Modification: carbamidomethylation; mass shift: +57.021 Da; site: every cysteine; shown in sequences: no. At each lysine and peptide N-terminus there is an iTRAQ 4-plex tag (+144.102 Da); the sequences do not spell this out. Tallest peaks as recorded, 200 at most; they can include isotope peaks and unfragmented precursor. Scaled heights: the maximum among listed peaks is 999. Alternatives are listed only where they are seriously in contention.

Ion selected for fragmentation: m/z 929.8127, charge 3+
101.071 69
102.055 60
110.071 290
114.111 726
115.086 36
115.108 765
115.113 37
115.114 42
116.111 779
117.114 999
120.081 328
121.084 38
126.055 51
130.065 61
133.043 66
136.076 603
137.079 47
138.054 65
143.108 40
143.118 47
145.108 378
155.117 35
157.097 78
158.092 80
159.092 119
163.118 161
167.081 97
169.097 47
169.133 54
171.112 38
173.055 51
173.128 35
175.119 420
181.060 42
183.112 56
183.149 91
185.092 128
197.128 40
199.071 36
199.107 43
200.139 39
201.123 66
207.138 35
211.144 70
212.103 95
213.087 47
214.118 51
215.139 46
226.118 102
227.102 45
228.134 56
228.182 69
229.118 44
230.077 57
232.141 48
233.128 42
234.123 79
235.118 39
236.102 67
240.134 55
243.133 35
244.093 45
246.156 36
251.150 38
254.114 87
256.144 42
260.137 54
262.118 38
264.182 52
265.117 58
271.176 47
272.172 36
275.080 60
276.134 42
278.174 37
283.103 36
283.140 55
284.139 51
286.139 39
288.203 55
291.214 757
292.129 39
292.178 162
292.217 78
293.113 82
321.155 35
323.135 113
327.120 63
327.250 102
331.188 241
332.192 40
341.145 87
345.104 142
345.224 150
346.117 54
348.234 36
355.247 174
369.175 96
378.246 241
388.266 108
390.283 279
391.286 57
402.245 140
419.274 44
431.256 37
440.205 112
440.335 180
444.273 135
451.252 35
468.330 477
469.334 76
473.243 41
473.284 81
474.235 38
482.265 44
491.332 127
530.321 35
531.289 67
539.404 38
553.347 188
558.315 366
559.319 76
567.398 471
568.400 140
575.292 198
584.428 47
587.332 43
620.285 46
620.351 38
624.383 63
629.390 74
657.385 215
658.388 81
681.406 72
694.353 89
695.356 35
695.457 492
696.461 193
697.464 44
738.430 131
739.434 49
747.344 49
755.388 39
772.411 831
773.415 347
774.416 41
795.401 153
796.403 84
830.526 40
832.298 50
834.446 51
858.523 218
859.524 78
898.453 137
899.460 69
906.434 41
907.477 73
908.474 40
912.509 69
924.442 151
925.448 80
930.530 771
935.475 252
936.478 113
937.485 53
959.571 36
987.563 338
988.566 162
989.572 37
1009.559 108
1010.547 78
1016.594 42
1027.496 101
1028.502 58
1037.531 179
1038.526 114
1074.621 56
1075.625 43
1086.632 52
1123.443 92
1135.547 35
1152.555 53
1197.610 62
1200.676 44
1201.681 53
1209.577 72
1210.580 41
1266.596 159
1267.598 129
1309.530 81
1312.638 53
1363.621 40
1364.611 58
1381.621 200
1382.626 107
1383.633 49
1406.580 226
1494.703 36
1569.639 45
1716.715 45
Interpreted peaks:
m/z 291.214: y1
m/z 390.283: y2
m/z 553.347: y3
m/z 624.383: y4
m/z 681.406: y5
m/z 738.430: y6
m/z 898.453: y7
m/z 1027.496: y8
m/z 1197.610: y10
m/z 355.247: b2
m/z 468.330: b3
m/z 567.398: b4
m/z 695.457: b5
m/z 858.523: b6
m/z 987.563: b7
m/z 1086.632: b8
m/z 1200.676: b9
m/z 327.250: a2
m/z 440.335: a3
m/z 539.404: a4
m/z 830.526: a6
m/z 959.571: a7
m/z 275.080: internal CGG
m/z 292.129: internal GAY
m/z 346.117: internal CGGA
m/z 101.071: Imm-Q
m/z 102.055: Imm-E
m/z 120.081: Imm-F
m/z 133.043: Imm-C(cam)
m/z 136.076: Imm-Y
m/z 145.108: whole tag
m/z 114.111: reporter ion
m/z 115.108: reporter ion
m/z 115.113: reporter ion
m/z 115.114: reporter ion
m/z 116.111: reporter ion
m/z 117.114: reporter ion
m/z 121.084: Imm-F M+1
m/z 137.079: Imm-Y M+1
m/z 292.217: y1 M+1
m/z 391.286: y2 M+1
m/z 469.334: b3 M+1
m/z 568.400: b4 M+1
m/z 696.461: b5 M+1
m/z 697.464: b5 M+2
m/z 739.434: y6 M+1
m/z 859.524: b6 M+1
m/z 899.460: y7 M+1
m/z 988.566: b7 M+1
m/z 989.572: b7 M+2
m/z 1028.502: y8 M+1
m/z 1201.681: b9 M+1
Sequence: PLIVQYEVNFQNGIECGGAYVK as its M+1 isotope 90%
Modifications: only the fixed ones; Theoretical neutral mass: 2785.4353 Da; Matched intensity: 44%; Backbone bonds with an ion: 17 of 21

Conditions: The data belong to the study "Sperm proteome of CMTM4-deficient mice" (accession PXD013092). Sample origin: Mus musculus. Sample conditions: material: sperm; itraq mix: Cmtm4 knockout and wild type. The sample was digested using trypsin. Measurements were performed with Q Exactive as the instrument.